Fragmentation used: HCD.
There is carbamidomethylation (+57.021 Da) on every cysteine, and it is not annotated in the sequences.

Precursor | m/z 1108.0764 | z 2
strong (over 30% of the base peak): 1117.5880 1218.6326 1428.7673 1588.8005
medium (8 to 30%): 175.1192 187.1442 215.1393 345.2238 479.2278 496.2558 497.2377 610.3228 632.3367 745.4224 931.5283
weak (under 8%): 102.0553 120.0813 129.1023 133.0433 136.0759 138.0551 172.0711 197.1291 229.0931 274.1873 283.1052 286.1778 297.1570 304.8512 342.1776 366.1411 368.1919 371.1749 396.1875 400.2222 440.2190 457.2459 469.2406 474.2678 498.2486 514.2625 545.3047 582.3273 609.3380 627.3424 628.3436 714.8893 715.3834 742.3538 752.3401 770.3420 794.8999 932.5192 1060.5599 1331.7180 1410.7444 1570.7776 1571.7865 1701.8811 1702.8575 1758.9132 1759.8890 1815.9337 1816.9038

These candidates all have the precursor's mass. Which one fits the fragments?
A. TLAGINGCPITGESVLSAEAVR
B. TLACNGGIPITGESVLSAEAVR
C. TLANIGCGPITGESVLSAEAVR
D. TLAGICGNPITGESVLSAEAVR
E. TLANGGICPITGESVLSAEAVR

Choose E, TLANGGICPITGESVLSAEAVR. Number of matched b and y ions: 20 for A, 16 for B, 19 for C, 17 for D and 25 for E.

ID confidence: 99%
Peak annotations:
- y14+, 1428.7673
- y15+, 1588.8005
- y12+, 1218.6326
- y11+, 1117.5880
- y1+, 175.1192
- a2+, 187.1442
- b6-NH3+, 497.2377
- y9+, 931.5283
- b2+, 215.1393
- y6+, 632.3367
- y7+, 745.4224
- b7-NH3+, 610.3228
- b6-H2O+, 496.2558
- y3+, 345.2238
- y18+, 1815.9337
- y15++, 794.8999
- y5+, 545.3047
- internal-NGG, 229.0931
- y10+, 1060.5599
- y13+, 1331.7180
- y4+, 474.2678
- y17+, 1758.9132
- b3+, 286.1778
- internal-ICP, 371.1749
- y16+, 1701.8811
- y15-NH3+, 1571.7865
- imm C(cam), 133.0433
- b7+, 627.3424
- internal-NGGI, 342.1776
- b2-H2O+, 197.1291
- b5-NH3+, 440.2190
- imm E, 102.0553
- y14-H2O+, 1410.7444
- y14++, 714.8893
- b7-H2O+, 609.3380
- b5+, 457.2459
- y15-H2O+, 1570.7776
- b8-NH3+, 770.3420
- b4+, 400.2222
- internal-NG, 172.0711
- b6+, 514.2625
- y2+, 274.1873